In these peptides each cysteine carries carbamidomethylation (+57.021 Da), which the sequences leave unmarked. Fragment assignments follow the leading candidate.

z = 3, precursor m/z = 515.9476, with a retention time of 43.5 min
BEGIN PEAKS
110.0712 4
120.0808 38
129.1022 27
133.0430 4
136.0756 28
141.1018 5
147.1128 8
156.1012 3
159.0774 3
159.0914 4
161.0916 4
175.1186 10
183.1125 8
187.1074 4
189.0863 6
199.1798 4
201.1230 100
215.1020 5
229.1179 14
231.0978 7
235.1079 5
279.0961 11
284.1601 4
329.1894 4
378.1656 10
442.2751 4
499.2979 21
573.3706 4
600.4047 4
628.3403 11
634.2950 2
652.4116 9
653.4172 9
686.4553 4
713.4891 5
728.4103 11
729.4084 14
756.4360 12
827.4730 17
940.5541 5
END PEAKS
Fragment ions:
ion	m/z
y1+ +R	175.1186
y4+ +PVQ	499.2979
y5+ +E	628.3403
y6+ +K	756.4360
y7+ +A	827.4730
y8+ +L	940.5541
b2+ +DL	229.1179
a2+	201.1230
DV-CO internal	187.1074
DV internal	215.1020
YD internal	279.0961
YDV internal	378.1656
immonium Y	136.0756
Putative peptide: DLYDVLAKEPVQR
Posterior probability: 0.99
Other candidates: nothing close
Modifications: none
Calculated monoisotopic mass: 1544.8199 Da
Precursor error: +0.7 ppm
Share of listed intensity explained: 55%
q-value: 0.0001
Protein's organism: Homo sapiens
Measured neutral mass: 1544.821 Da

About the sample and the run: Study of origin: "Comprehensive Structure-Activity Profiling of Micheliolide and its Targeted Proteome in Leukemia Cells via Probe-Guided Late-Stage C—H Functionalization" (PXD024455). The sample was obtained from Homo sapiens. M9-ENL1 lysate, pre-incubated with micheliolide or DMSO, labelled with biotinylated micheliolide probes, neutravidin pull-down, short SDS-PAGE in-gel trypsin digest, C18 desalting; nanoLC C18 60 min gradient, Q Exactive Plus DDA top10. Experimental condition: strain: M9-ENL1; material: cell lysate; extract: neutravidin pull-down with biotinylated micheliolide probe. Protease for the digest: trypsin. Setup: Q Exactive Plus, HCD.